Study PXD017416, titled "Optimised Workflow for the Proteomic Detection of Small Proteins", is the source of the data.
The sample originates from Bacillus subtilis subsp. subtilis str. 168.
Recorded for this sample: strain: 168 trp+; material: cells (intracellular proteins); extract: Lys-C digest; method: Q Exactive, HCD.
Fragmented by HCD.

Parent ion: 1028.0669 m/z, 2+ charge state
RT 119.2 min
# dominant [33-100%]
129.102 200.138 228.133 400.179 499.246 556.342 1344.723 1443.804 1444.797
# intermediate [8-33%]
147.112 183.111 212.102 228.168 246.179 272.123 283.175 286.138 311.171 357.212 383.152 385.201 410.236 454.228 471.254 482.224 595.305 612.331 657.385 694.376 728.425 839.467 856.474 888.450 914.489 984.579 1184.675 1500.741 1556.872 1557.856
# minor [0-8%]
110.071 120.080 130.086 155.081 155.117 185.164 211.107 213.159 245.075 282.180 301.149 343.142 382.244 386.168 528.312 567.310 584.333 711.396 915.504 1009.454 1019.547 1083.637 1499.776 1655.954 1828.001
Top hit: NIGDVIVC(+57.02)TVKQATPGGVVK
Match confidence: confident, 99%
Chemical formula: C89H155N25O28S
Theoretical neutral mass: 2054.1194 Da
Specificity: one end was not made by the enzyme
Order not fixed by the main ion series: N1-I2, G3-D4, P15-V18
Fragment annotation: 147.112 is y1, 246.179 is y2, 556.342 is y6, 657.385 is y7, 728.425 is y8, 856.474 is y9, 984.579 is y10, 1083.637 is y11, 1184.675 is y12, 1344.723 is y13, 1443.804 is y14, 1556.872 is y15, 1655.954 is y16, 1828.001 is y18, 914.489 is y18^2, 228.133 is b2, 400.179 is b4, 499.246 is b5, 612.331 is b6, 711.396 is b7, 1499.776 is b14, 129.102 is y1-18, 130.086 is y1-17, 228.168 is y2-18, 839.467 is y9-17, 584.333 is y12-17^2, 211.107 is b2-17, 383.152 is b4-17, 482.224 is b5-17, 595.305 is b6-17, 694.376 is b7-17, 200.138 is a2, 471.254 is a5, 1019.547 is precursor-17^2, 155.081 is int. PG, 185.164 is int. VI-28, 212.102 is int. PGG, 213.159 is int. VI, 272.123 is int. GDV, 286.138 is int. IGD, 301.149 is int. QAT, 311.171 is int. PGGV, 410.236 is int. PGGVV, 1444.797 is y14+i